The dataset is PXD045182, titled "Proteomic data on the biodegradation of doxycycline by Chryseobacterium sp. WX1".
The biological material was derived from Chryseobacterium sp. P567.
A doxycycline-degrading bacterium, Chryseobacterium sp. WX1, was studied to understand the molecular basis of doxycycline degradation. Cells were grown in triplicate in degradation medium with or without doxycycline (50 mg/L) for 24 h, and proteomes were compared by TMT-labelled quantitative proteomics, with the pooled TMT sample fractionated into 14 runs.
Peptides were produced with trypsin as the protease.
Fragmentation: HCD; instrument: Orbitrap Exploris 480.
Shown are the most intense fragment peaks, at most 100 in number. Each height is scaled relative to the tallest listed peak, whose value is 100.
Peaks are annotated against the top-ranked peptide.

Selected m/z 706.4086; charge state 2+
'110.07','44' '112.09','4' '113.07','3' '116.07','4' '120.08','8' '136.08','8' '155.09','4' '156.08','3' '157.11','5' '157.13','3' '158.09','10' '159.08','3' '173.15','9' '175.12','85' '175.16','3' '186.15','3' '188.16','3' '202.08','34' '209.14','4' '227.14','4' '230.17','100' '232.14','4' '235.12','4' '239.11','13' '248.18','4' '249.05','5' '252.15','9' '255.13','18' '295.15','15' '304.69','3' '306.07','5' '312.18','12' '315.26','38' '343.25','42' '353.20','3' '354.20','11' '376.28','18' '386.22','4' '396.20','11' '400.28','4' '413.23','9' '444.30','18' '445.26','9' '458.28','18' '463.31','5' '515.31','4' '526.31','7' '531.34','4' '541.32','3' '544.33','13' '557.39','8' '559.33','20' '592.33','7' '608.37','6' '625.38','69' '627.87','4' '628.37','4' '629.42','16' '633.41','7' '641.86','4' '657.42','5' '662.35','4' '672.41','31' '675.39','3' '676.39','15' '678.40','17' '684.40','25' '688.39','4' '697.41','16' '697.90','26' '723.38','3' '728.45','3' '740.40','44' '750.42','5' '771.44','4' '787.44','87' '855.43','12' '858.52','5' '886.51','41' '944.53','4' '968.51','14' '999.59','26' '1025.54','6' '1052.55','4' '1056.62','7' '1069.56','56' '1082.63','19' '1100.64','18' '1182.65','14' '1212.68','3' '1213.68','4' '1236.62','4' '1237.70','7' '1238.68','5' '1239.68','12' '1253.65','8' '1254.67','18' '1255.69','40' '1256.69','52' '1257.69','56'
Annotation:
110.07 → immonium H
112.09 → immonium R-NH3
157.11 → y1-H2O
158.09 → y1-NH3
175.12 → y1
230.17 → intact tag
239.11 → int(TH)
295.15 → y2-NH3
312.18 → y2
315.26 → a1
343.25 → b1
396.20 → y3-NH3
413.23 → y3
444.30 → b2
526.31 → y4
557.39 → b3
625.38 → y5
672.41 → b4
697.41 → p-H2O²⁺
697.90 → p-NH3²⁺
723.38 → y6-NH3
740.40 → y6
787.44 → b5
855.43 → y7
886.51 → b6
968.51 → y8
999.59 → b7
1069.56 → y9
1082.63 → b8-H2O
1100.64 → b8
1237.70 → b9
Peptide candidates:
* [+229.1629]-ITLDDVITHR, very high, 99%
Formula: C59[13C]4H107N16[15N]O19; Calculated monoisotopic mass: 1410.8034 Da; Mass error: -0.5 ppm; Share of listed intensity explained: 58%; Backbone bonds with an ion: 9 of 9; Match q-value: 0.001; Precursor neutral mass: 1410.803 Da